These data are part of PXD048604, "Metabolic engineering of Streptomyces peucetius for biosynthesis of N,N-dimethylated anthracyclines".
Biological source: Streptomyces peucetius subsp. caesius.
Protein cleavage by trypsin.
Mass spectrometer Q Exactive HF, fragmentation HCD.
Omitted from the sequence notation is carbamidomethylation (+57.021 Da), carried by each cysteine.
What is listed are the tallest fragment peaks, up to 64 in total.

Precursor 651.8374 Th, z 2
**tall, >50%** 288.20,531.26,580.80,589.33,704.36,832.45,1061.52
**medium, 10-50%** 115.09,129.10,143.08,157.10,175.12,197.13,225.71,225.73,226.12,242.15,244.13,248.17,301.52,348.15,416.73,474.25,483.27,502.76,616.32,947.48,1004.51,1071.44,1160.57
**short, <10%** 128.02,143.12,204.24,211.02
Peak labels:
m/z 175.12: y1
m/z 288.20: y2
m/z 589.33: y5
m/z 704.36: y6
m/z 832.45: y7
m/z 416.73: y7(2+)
m/z 947.48: y8
m/z 474.25: y8(2+)
m/z 1004.51: y9
m/z 502.76: y9(2+)
m/z 1061.52: y10
m/z 531.26: y10(2+)
m/z 580.80: y11(2+)
m/z 616.32: y12(2+)
m/z 143.08: b2
m/z 242.15: b3
m/z 115.09: a2
m/z 129.10: int(VG-CO)
m/z 157.10: int(VG)
m/z 244.13: int(N(deam)K)
Call: AAVGGN(deam)KDTAEIR - very strong, 99%
PTMs: deamidation on N6 | Elemental formula: C53H91N17O21 | Monoisotopic mass: 1301.6575 Da | Measured neutral mass: 1301.660 Da | Residues the ladder does not order: T9-E11